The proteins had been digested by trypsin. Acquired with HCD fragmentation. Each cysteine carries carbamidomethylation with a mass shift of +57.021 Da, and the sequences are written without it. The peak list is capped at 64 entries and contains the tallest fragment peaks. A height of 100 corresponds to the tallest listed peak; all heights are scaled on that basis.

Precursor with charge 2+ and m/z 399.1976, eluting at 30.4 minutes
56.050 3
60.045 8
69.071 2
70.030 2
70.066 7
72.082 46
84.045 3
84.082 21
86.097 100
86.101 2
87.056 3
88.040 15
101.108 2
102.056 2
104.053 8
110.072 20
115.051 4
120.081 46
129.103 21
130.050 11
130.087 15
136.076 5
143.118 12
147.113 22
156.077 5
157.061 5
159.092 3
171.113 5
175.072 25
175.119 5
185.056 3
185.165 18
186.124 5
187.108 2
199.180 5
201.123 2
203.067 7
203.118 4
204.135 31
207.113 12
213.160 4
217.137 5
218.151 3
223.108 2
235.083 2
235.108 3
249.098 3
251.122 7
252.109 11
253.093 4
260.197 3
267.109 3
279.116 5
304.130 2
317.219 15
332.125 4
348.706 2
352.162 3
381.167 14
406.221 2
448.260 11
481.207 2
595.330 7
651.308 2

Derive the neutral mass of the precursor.
Take the m/z, subtract 1.00728, multiply what remains by 2, and you get 796.381 Da.

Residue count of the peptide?
Residue count: 7.

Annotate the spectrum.
y1 147.11 | y2 204.14 | y3 317.22 | y4 448.26 | y5 595.33 | b2 203.07 | y1-H2O 129.10 | y1-NH3 130.09 | y2-H2O 186.12 | y2-NH3 187.11 | b2-H2O 185.06 | b3-H2O 332.13 | a1 88.04 | a2 175.07 | internal IG-CO 143.12 | internal IG 171.11 | internal SF-CO 207.11 | internal SF 235.11 | internal FM-CO 251.12 | internal FM 279.12 | immonium S 60.05 | immonium K-NH3 84.08 | immonium L/I 86.10 | immonium K 101.11 | immonium M 104.05 | immonium F 120.08

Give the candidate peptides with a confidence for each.
DSFMIGK
Estimated confidence: 99%
Next best: none close

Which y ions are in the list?
y1, y2, y3, y4 and y5.